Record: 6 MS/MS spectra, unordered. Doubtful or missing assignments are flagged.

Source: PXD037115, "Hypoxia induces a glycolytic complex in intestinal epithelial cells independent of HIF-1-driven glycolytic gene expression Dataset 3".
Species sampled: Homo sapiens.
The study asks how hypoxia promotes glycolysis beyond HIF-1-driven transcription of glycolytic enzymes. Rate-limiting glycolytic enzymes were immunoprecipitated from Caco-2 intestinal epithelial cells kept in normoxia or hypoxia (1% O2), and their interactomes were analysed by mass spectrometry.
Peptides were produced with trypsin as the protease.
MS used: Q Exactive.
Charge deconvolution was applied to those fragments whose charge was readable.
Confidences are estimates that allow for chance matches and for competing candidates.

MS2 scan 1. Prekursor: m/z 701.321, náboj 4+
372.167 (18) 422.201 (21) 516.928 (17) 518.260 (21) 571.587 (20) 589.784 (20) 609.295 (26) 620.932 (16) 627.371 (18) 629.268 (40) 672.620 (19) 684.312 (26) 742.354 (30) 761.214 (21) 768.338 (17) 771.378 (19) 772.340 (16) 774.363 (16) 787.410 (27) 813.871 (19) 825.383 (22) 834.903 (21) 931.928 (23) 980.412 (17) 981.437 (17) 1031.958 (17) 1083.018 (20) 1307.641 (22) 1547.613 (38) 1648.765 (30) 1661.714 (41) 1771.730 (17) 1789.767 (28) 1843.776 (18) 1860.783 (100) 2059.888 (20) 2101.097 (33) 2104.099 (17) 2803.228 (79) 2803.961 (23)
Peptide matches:
- AYHEQLTVAEITNAC[Carbamidomethyl]FEPANQMVK + a calcium ion in place of two protons (+37.947 Da) (site open) - 40%
- anything else - 60%
Precursor neutral mass: 2801.255 Da
Marked peaks:
- b(3)+, 372.167
- b(7)++, 422.201
- b(5)+, 629.268
- b(6)+, 742.354
- b(14)++, 771.378
- y(7)+, 787.410
- b(7)-H2O+, 825.383
- y(13)+, 1547.613
- y(15)-H2O+, 1771.730
- y(15)+, 1789.767
- y(16)-NH3+, 1843.776
- y(16)+, 1860.783

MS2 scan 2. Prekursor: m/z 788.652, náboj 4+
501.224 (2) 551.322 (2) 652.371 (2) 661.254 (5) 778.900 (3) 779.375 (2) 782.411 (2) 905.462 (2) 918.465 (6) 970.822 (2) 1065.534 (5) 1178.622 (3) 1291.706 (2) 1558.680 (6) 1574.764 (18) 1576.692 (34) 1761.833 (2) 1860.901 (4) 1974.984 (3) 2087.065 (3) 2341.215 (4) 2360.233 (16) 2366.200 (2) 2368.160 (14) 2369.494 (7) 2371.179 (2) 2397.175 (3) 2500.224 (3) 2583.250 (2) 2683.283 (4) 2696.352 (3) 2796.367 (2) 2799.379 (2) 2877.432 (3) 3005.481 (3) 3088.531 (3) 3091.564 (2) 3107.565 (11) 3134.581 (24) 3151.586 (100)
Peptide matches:
- QLLLTADDRVNPC[Carbamidomethyl]IGGVILFHETLYQK with a calcium ion in place of two protons (+37.947 Da) (unlocalised) - 90%
From protein: Fructose-bisphosphate aldolase A (ALDOA, P04075)
Protein positions: 61-87
Precursor neutral mass: 3150.579 Da
Marked peaks:
- y(4)+, 551.322
- y(5)+, 652.371
- b(24)+++, 905.462
- y(7)+, 918.465
- y(25)+++, 970.822
- y(8)+, 1065.534
- y(9)+, 1178.622
- y(10)+, 1291.706
- b(16)+, 1761.833
- b(17)+, 1860.901
- b(19)+, 2087.065
- b(21)+, 2371.179
- y(20)+, 2397.175
- b(22)+, 2500.224
- y(22)+, 2583.250
- b(24)-H2O+, 2696.352
- b(25)+, 2877.432
- b(26)+, 3005.481
- parent+, 3151.586

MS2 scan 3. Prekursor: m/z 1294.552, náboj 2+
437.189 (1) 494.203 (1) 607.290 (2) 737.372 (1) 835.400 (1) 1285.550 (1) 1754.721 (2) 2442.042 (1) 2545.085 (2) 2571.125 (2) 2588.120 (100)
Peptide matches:
- LC[Carbamidomethyl]YVALDFEQEMATAASSSSLEK with a calcium ion in place of two protons (+37.947 Da) (unlocalised) - 40%
- anything else - 60%
Precursor neutral mass: 2587.089 Da
Marked peaks:
- b(3)+, 437.189
- b(5)+, 607.290
- y(7)+, 737.372
- parent-H2O++, 1285.550
- b(22)+, 2442.042
- parent+, 2588.120

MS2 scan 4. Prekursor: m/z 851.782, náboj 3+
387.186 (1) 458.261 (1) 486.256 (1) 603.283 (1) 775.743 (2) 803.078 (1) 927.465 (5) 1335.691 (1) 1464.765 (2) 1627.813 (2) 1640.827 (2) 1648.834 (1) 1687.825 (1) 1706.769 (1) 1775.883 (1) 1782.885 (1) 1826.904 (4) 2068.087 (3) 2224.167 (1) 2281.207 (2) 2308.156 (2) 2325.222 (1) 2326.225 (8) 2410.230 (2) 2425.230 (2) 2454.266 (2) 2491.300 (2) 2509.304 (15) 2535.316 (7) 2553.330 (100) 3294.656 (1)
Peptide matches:
- VETGVLKPGMVVTFAPVNVTTEVK plus a potassium ion in place of a proton (+37.956 Da), site not determined - 40%
- anything else - 60%
Precursor neutral mass: 2552.324 Da
Marked peaks:
- b(4)+, 387.186
- a(5)+, 458.261
- b(5)+, 486.256
- y(22)+++, 775.743
- y(17)+, 1826.904
- y(19)+, 2068.087
- y(21)+, 2224.167
- b(22)+, 2308.156
- y(22)+, 2325.222
- y(23)+, 2454.266
- parent+, 2553.330

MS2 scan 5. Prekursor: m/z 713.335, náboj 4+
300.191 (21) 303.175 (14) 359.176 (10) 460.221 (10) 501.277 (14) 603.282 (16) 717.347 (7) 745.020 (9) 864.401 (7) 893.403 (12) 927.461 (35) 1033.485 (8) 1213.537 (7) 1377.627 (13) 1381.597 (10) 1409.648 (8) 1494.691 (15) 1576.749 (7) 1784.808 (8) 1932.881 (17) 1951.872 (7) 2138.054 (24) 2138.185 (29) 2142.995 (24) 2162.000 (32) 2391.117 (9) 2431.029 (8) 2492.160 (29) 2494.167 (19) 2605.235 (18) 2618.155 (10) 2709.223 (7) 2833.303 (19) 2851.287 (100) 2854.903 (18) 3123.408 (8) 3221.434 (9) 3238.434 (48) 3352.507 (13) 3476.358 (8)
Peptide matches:
- NMITGTAPLDGC[Carbamidomethyl]ILVVAANDGPMPQTR with a calcium ion in place of two protons (+37.947 Da) (unlocalised) - 40%
- anything else - 60%
Precursor neutral mass: 2849.311 Da
Marked peaks:
- b(3)+, 359.176
- b(4)+, 460.221
- y(4)+, 501.277
- b(12)-H2O+, 1213.537
- y(18)+, 1951.872
- y(20)+, 2162.000
- y(23)+, 2391.117
- y(24)+, 2492.160
- y(25)+, 2605.235

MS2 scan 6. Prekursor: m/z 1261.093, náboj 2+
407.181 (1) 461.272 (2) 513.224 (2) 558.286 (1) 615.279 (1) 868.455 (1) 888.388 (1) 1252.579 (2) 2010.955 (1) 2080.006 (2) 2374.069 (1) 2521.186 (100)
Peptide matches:
- APSADAPMFVMGVNHEKYDNSLK - 60%
- anything else - 40%
Precursor neutral mass: 2520.171 Da
Marked peaks:
- y(4)+, 461.272
- b(6)+, 513.224
- y(5)-H2O+, 558.286
- b(9)+, 888.388
- parent-NH3++, 1252.579
- y(18)+, 2080.006
- parent+, 2521.186